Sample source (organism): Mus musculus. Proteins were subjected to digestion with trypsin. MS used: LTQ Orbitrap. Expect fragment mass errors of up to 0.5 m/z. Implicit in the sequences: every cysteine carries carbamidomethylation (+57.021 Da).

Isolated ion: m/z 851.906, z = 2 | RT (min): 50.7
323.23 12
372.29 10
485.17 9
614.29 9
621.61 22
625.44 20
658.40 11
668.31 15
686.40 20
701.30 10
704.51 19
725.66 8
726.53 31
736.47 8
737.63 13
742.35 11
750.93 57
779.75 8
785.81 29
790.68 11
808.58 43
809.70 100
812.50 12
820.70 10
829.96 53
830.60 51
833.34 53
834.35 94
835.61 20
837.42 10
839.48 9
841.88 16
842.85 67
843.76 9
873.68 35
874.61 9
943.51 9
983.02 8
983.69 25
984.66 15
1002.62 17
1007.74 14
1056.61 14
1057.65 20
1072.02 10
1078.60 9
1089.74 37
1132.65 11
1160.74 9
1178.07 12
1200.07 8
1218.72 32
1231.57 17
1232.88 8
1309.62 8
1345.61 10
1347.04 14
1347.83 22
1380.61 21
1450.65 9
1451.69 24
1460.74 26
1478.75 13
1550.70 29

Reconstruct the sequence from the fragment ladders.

The precursor m/z of 851.906 at charge 2+ translates to a neutral mass of 1701.797 Da.

The y ladder begins at 19.018 (water plus a proton) and is read from the C-terminus:
y? 323.23: +304.21 = a stretch that the mass alone does not identify
y? 625.44: +302.21 = a stretch that the mass alone does not identify
y? 726.53: +101.09 = T
y? 873.68: +147.15 = F
y? 1002.62: +128.94 = E
y? 1089.74: +87.12 = S
y? 1218.72: +128.98 = E
y? 1347.83: +129.11 = E
y? 1460.74: +112.91 = L/I
MH+ minus the last y ion: 242.06 = a gap consistent with E + L/I, or K/Q + N

The b-ion series, read from the N-terminus, with a start of 1.007 (one proton):
b? 485.17: +484.16 = a stretch that the mass alone does not identify
b? 614.29: +129.12 = E
b? 701.30: +87.01 = S
b? 830.60: +129.30 = E
b? 1078.60: +248.00 = a gap consistent with F + T, or M(+15.99) + T
b? 1309.62: +231.02 = a gap consistent with A + C(+57.02)
b? 1380.61: +70.99 = A
b? 1451.69: +71.08 = A
b? 1550.70: +99.01 = V
Subtract the last b ion from the whole peptide (MH+, less water): 134.09 = a stretch that the mass alone does not identify

Putting the steps together: [242.06 Da]LEESEFT[231.02 Da]AAV[134.09 Da]. This is not a full sequence. Each L may be isoleucine.

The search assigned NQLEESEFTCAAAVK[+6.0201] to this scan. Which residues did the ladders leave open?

- NQ: calculated 242.102, observed 242.06
- C[+57.0215]A: calculated 231.068, observed 231.02
- K[+6.0201]: calculated 134.115, observed 134.09
The whole peptide comes to 1701.798 Da, against 1701.797 measured.

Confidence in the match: confident, 99%
Ions assigned: 323.23: y(3), 625.44: y(6), 726.53: y(7), 873.68: y(8), 1002.62: y(9), 1089.74: y(10), 1218.72: y(11), 1347.83: y(12), 1460.74: y(13), 485.17: b(4), 614.29: b(5), 701.30: b(6), 830.60: b(7), 1078.60: b(9), 1309.62: b(11), 1380.61: b(12), 1451.69: b(13), 1550.70: b(14), 812.50: b(7)-H2O, 842.85: precursor-H2O++, 874.61: y(8) isotope